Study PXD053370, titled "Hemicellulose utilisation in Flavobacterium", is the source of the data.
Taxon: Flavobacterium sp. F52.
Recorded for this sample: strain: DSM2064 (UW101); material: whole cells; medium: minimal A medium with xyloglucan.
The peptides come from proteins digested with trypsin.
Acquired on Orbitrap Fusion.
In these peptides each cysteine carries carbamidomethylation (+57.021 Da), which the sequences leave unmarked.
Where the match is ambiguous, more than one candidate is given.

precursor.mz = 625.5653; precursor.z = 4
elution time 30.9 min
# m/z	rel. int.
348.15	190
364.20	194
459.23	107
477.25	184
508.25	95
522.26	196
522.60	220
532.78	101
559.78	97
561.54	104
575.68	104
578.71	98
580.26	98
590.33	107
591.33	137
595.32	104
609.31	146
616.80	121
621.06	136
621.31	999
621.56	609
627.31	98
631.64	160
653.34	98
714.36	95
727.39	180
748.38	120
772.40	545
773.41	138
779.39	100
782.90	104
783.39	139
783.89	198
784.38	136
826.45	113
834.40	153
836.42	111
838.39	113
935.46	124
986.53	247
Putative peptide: QQHNALDKPYSVYEVHLGSWK
Confidence in the match: probable
Formula: C114H167N31O33
Precursor error: -0.9 ppm
Share of listed intensity explained: 61%
Cleavages seen: 8 of 20
Order not shown by the fragments: H3-K8, P9-S11, Y13-E14, G18-K21
Identified fragments: PYS internal (348.15) | y6++ (364.20) | y4-H2O (459.23) | y4 (477.25) | b9-NH3++ (508.25) | y13+++ (522.26) | y13+++ M+1 (522.60) | y9++ (559.78) | y19++++ (561.54) | y5 (590.33) | y10++ (609.31) | p-H2O++++ (621.06) | p-NH3++++ (621.31) | p-NH3++++ M+1 (621.56) | y6 (727.39) | y19+++ (748.38) | y13++ (782.90) | y13++ M+1 (783.39) | y13++ M+2 (783.89) | y7 (826.45) | b8 (935.46)